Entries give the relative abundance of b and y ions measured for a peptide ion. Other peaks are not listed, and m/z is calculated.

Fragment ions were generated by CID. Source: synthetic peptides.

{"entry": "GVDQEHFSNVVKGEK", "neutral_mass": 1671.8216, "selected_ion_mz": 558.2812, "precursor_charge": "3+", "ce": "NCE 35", "mz": [157.097, 167.092, 231.140, 272.124, 276.155, 280.674, 330.208, 333.177, 387.229, 400.183, 407.180, 430.745, 450.696, 461.272, 504.280, 507.717, 529.225, 557.252, 560.340, 572.809, 637.330, 659.409, 666.284, 670.833, 699.344, 701.360, 758.873, 763.865, 773.452, 808.407, 813.353, 860.484, 900.385, 1007.552, 1014.428, 1113.496, 1144.611, 1212.564, 1273.654], "ab": [1, 1, 1, 3, 1, 1, 1, 7, 2, 1, 1, 3, 1, 6, 6, 3, 3, 1, 1, 10, 15, 4, 2, 1, 1, 22, 100, 15, 7, 1, 2, 3, 1, 2, 3, 2, 1, 1, 1], "annotation": ["b2", "y3^2+", "y4^2+", "b3", "y2", "y5^2+", "y6^2+", "y3", "y7^2+", "b4", "b7^2+", "y8^2+", "b8^2+", "y4", "y9^2+", "b9^2+", "b5", "b10^2+", "y5", "y10^2+", "y11^2+", "y6", "b6", "b12^2+", "b13^2+", "y12^2+", "y13^2+", "b14^2+", "y7", "y14^2+", "b7", "y8", "b8", "y9", "b9", "b10", "y10", "b11", "y11"]}

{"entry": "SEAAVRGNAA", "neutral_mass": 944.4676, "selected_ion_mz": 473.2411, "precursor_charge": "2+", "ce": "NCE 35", "mz": [161.092, 217.082, 275.135, 288.119, 294.167, 332.156, 359.156, 365.204, 393.199, 428.717, 458.225, 488.258, 587.326, 614.326, 658.363, 671.347, 729.400, 785.390, 856.427], "ab": [5, 16, 1, 7, 1, 4, 12, 7, 20, 100, 8, 12, 11, 7, 9, 2, 25, 24, 1], "annotation": ["y2", "b2", "y3", "b3", "y6^2+", "y4", "b4", "y8^2+", "b8^2+", "b9^2+", "b5", "y5", "y6", "b6", "y7", "b7", "y8", "b8", "b9"]}

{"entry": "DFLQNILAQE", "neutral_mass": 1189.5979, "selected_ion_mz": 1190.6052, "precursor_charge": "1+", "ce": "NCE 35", "mz": [347.156, 376.187, 460.240, 504.245, 573.324, 618.288, 687.367, 731.372, 815.426, 844.456, 915.493, 928.510, 1043.552, 1075.578], "ab": [1, 1, 1, 2, 4, 5, 6, 43, 5, 46, 88, 4, 100, 2], "annotation": ["y3", "b3", "y4", "b4", "y5", "b5", "y6", "b6", "y7", "b7", "b8", "y8", "b9", "y9"]}

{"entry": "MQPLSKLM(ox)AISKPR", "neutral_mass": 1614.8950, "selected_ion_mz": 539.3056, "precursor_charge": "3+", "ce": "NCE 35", "mz": [175.119, 244.153, 260.106, 272.172, 300.695, 336.214, 343.189, 357.159, 399.731, 400.267, 466.273, 470.243, 473.248, 487.299, 508.767, 530.321, 557.275, 565.309, 600.383, 630.379, 671.420, 672.873, 678.905, 685.370, 721.399, 742.935, 798.454, 818.455, 931.539, 945.490, 1016.527, 1059.634, 1259.750], "ab": [1, 2, 10, 2, 1, 1, 1, 2, 6, 1, 3, 2, 3, 8, 6, 34, 1, 1, 2, 2, 3, 2, 100, 11, 2, 8, 1, 1, 2, 1, 1, 1, 1], "annotation": ["y1", "y4^2+", "b2", "y2", "y5^2+", "y6^2+", "b6^2+", "b3", "b7^2+", "y3", "y8^2+", "b4", "b8^2+", "y4", "b9^2+", "y9^2+", "b5", "b10^2+", "y5", "y11^2+", "y6", "b12^2+", "y12^2+", "b6", "b13^2+", "y13^2+", "b7", "y7", "y8", "b8", "b9", "y9", "y11"]}

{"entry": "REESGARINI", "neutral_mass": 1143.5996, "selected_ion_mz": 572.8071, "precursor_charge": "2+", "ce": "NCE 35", "mz": [246.145, 280.127, 286.151, 322.198, 359.229, 393.696, 415.194, 450.238, 494.757, 502.226, 507.260, 515.330, 559.247, 586.367, 630.284, 643.389, 730.421, 786.385, 859.463, 988.506, 1013.512], "ab": [12, 4, 30, 1, 2, 86, 73, 34, 1, 22, 52, 18, 10, 4, 35, 18, 100, 4, 40, 37, 1], "annotation": ["y2", "b5^2+", "b2", "y6^2+", "y3", "b7^2+", "b3", "b8^2+", "y9^2+", "b4", "b9^2+", "y4", "b5", "y5", "b6", "y6", "y7", "b7", "y8", "y9", "b9"]}

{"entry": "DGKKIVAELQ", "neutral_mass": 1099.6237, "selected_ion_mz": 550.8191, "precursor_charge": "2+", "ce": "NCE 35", "mz": [173.056, 260.160, 301.151, 356.721, 389.203, 421.243, 429.246, 460.240, 464.795, 477.785, 493.306, 542.330, 559.309, 641.398, 672.393, 712.435, 800.488, 841.478, 928.583, 954.562, 985.604], "ab": [1, 36, 3, 1, 5, 3, 5, 25, 6, 37, 100, 56, 4, 42, 4, 27, 13, 48, 1, 93, 1], "annotation": ["b2", "y2", "b3", "b7^2+", "y3", "b8^2+", "b4", "y4", "y8^2+", "b9^2+", "y9^2+", "b5", "y5", "b6", "y6", "b7", "y7", "b8", "y8", "b9", "y9"]}

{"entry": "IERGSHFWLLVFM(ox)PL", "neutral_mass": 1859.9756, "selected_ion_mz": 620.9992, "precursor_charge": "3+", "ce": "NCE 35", "mz": [200.121, 229.155, 243.134, 272.148, 340.677, 376.190, 399.235, 414.212, 456.257, 507.251, 523.258, 543.289, 563.793, 620.335, 622.327, 659.854, 669.870, 680.347, 703.370, 735.411, 743.404, 809.932, 816.921, 827.416, 848.495, 865.448, 874.453, 1013.495, 1034.574, 1126.579, 1239.663, 1338.732, 1485.800], "ab": [1, 12, 1, 1, 1, 1, 1, 1, 1, 2, 2, 1, 5, 1, 1, 1, 9, 1, 1, 1, 10, 1, 100, 1, 1, 1, 1, 1, 1, 1, 1, 1, 1], "annotation": ["b3^2+", "y2", "b2", "b5^2+", "b6^2+", "y3", "b3", "b7^2+", "b4", "b8^2+", "y4", "b5", "b9^2+", "b10^2+", "y5", "y10^2+", "b11^2+", "b6", "y11^2+", "y6", "b12^2+", "y13^2+", "b13^2+", "b7", "y7", "b14^2+", "y14^2+", "b8", "y8", "b9", "b10", "b11", "b12"]}